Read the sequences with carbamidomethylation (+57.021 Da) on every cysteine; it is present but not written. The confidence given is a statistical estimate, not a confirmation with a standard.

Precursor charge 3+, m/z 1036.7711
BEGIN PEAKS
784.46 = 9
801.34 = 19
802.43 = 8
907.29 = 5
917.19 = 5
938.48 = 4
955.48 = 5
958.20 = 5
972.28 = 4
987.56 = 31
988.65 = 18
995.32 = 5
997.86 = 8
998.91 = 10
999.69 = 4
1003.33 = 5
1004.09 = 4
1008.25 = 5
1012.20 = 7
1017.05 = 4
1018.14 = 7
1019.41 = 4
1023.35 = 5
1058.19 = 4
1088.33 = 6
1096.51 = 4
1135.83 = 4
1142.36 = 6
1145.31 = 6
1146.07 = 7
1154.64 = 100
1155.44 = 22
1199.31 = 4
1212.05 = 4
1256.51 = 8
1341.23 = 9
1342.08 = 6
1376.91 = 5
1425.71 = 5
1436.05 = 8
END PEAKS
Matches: {"NLEAPYIPDVSS[+79.9663]PSDTSNFDVDDDM[+15.9949]LR": "uncertain", "NLEAPYIPDVSSPSDTS[+79.9663]NFDVDDDM[+15.9949]LR": "outside chance", "NLEAPYIPDVSSPSDT[+79.9663]SNFDVDDDM[+15.9949]LR": "outside chance", "NLEAPYIPDVSSPS[+79.9663]DTSNFDVDDDM[+15.9949]LR": "outside chance"}
These differ only in where the modification sits.
Source protein: Serine/threonine-protein kinase MRCK beta (Cdc42bpb, Q7TT50) | Residues: 352-378
Peaks accounted for, assuming the first: y20++ at 1154.64 | b7 at 801.34 | y17++ at 998.91 | y23++ at 1341.23 | b15-H3PO4++ or b7-NH3 at 784.46 | b7 isotope at 802.43 | y16++ at 955.48

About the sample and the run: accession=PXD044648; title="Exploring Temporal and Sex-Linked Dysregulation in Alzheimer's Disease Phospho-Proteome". Sample: Mus musculus. Sample conditions: material: hippocampus; time: 9 months of age; extract: TiO2-enriched phosphopeptides. Protein cleavage by trypsin. Acquisition details: instrument LTQ Orbitrap Elite, fragmentation CID. Low-resolution MS/MS; allow 0.5 m/z on fragment masses.